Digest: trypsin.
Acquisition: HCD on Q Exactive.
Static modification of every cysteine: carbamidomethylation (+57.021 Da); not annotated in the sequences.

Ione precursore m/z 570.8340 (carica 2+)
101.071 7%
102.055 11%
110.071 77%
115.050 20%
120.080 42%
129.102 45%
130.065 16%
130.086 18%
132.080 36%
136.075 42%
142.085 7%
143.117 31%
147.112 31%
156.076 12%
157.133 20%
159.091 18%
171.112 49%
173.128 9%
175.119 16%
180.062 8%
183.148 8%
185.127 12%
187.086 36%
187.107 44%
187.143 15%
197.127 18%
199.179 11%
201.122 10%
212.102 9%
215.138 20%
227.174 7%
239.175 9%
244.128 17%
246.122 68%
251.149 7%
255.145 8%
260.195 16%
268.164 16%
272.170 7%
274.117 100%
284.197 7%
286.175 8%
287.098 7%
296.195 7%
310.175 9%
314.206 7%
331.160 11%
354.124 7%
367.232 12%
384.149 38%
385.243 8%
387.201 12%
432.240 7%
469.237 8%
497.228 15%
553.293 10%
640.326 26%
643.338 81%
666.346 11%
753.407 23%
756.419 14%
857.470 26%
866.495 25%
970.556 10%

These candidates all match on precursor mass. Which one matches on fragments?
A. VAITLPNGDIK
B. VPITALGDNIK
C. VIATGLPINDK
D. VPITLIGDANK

A, sequence VAITLPNGDIK.

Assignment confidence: 0.99
Peak annotations:
129.10 → y1-H2O
130.09 → y1-NH3
143.12 → a2
147.11 → y1
171.11 → b2
260.20 → y2
268.16 → internal AIT-H2O
284.20 → b3
286.18 → internal AIT
287.10 → internal NGD
367.23 → b4-H2O
384.15 → internal PNGD
385.24 → b4
432.24 → y4
643.34 → y6
756.42 → y7
857.47 → y8
970.56 → y9